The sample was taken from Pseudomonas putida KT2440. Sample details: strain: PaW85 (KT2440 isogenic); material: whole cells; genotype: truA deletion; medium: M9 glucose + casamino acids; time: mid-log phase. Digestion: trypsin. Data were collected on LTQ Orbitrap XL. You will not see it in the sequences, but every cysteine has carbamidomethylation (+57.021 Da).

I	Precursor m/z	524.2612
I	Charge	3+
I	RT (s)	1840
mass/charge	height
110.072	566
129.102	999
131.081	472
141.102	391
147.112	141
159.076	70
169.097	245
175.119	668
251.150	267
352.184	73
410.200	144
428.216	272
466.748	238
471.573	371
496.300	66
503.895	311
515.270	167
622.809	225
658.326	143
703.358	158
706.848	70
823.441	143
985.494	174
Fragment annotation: 147.112 = y1; 703.358 = y6; 352.184 = y6^2; 985.494 = y9; 622.809 = y12^2; 658.326 = y13^2; 706.848 = y14^2; 471.573 = y14^3; 159.076 = b2; 129.102 = y1-H2O; 131.081 = a2; 428.216 = internal PASTA
Leading candidate: SAPASTAPANPDKTDK
Confidence: very likely, 90%
Formula: C65H107N19O26; Error: -1.1 ppm; Matched intensity: 50%; Bonds covered: 6 of 15; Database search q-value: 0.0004; Taxon: Pseudomonas putida; Order not shown by the fragments: S1-A2, S5-A7, P8-N10, P11-D15